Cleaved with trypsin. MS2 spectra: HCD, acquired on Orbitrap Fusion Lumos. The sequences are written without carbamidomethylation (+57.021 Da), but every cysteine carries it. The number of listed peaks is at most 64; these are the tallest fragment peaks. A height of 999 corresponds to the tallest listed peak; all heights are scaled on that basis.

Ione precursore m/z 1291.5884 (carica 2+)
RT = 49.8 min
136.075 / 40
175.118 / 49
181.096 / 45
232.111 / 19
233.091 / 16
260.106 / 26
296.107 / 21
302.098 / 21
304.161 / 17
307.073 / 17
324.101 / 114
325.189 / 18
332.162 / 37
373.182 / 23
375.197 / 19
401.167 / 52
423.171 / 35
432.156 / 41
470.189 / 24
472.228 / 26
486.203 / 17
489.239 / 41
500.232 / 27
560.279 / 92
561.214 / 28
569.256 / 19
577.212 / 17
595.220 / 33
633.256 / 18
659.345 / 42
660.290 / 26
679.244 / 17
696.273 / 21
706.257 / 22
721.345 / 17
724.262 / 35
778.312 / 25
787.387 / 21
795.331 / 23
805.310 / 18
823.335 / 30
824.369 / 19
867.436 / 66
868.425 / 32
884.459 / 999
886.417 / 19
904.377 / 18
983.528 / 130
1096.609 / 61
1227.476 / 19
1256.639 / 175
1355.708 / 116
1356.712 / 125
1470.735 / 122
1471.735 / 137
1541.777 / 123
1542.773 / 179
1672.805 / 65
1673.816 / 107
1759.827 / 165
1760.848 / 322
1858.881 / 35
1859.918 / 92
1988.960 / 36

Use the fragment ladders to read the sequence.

The neutral mass is 2581.162 Da for the 2+ precursor at m/z 1291.5884.

Start at 19.018 (water plus a proton) and follow the y series from the C-terminus:
y1 175.118: +156.100 = R
y2 304.161: +129.043 = E
y3 375.197: +71.036 = A
y4 489.239: +114.042 = N
y5 560.279: +71.040 = A
y6 659.345: +99.066 = V
y8 884.459: +225.114 = a gap consistent with P + Q
y9 983.528: +99.069 = V
y10 1096.609: +113.081 = L/I
y11 1256.639: +160.030 = C(+57.02)
y12 1355.708: +99.069 = V
y13 1470.735: +115.027 = D
y14 1541.777: +71.042 = A
y15 1672.805: +131.028 = M
y16 1759.827: +87.022 = S
y17 1858.881: +99.054 = V
Between the last y ion and the whole peptide (MH+): 723.29 = a gap of unknown composition

b ions, from the N-terminus, starting at a proton (1.007):
b2 324.101: +323.094 = a gap consistent with C(+57.02) + Y
b3 423.171: +99.070 = V
b5 595.220: +172.049 = a gap consistent with D + G
b6 724.262: +129.042 = E
b7 823.335: +99.073 = V
b? 1227.476: +404.141 = a gap of unknown composition

So far the sequence reads [gap 323.094]V[gap 172.049]EVSMADVCLV[gap 225.114]VANAER, with masses in place of the unread parts. L = Leu or Ile.

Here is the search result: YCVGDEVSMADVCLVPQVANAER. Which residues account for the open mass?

323.094 Da is YC(cam), whose residues add up to 323.094.
172.049 Da is GD, whose residues add up to 172.048.
225.114 Da is PQ, whose residues add up to 225.111.
The whole peptide comes to 2581.161 Da, against 2581.162 measured.

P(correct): 0.99
Assigned peaks: {"136.075": "immonium Y", "175.118": "y1", "232.111": "internal CV-CO", "260.106": "internal CV", "296.107": "a2", "302.098": "internal GDE", "304.161": "y2", "324.101": "b2", "325.189": "internal VPQ", "375.197": "y3", "401.167": "internal VGDE", "423.171": "b3", "432.156": "internal CVGD", "489.239": "y4", "560.279": "y5", "577.212": "b5-H2O", "595.220": "b5", "659.345": "y6", "706.257": "b6-H2O", "724.262": "b6", "795.331": "a7", "805.310": "b7-H2O", "823.335": "b7", "867.436": "y8-NH3", "884.459": "y8", "983.528": "y9", "1096.609": "y10", "1227.476": "b11", "1256.639": "y11", "1355.708": "y12", "1356.712": "y12+i", "1470.735": "y13", "1471.735": "y13+i", "1541.777": "y14", "1542.773": "y14+i", "1672.805": "y15", "1673.816": "y15+i", "1759.827": "y16", "1858.881": "y17"}